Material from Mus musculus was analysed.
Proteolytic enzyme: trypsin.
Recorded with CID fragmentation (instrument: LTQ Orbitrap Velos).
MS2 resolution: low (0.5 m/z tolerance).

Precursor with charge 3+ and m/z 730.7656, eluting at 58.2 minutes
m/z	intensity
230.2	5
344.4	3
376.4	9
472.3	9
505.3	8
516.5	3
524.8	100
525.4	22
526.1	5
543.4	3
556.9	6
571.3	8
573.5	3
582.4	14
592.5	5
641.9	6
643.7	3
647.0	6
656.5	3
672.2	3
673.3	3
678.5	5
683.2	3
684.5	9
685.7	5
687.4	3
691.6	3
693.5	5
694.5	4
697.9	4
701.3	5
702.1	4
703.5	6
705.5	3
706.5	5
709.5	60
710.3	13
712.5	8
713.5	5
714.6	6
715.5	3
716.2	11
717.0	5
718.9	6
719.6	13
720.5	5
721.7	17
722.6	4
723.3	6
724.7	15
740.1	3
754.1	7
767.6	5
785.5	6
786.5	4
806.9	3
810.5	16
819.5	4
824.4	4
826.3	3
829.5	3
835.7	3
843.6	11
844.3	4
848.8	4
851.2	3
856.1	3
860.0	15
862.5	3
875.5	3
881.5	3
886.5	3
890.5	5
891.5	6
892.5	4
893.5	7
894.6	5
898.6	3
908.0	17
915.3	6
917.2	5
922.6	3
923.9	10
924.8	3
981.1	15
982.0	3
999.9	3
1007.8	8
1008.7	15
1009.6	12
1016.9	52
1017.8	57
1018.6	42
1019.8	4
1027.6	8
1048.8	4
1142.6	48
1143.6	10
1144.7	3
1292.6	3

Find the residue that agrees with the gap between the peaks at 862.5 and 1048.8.
The separation is 186.3, consistent with tryptophan (W) at residue mass 186.1.

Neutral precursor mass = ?
Neutral mass = 3 × (m/z − 1.00728) = 2189.275 Da.

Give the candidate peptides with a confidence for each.
(+229.16)-NQVLTLEDWK(+229.16)EK(+229.16) (prob. 99%)

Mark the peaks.
344.4 b1
376.4 y1
472.3 b2
524.8 y4++
543.4 a3
571.3 b3
582.4 y5++
647.0 y6++
684.5 b4
703.5 y7++
724.7 parent-H2O+++
754.1 y8++
785.5 b5
810.5 y9++
843.6 b10++
860.0 y10++
862.5 y3
898.6 b6
908.0 b11++
923.9 y11++
1027.6 b7
1048.8 y4
1142.6 b8
1143.6 b8 iso1
1292.6 y6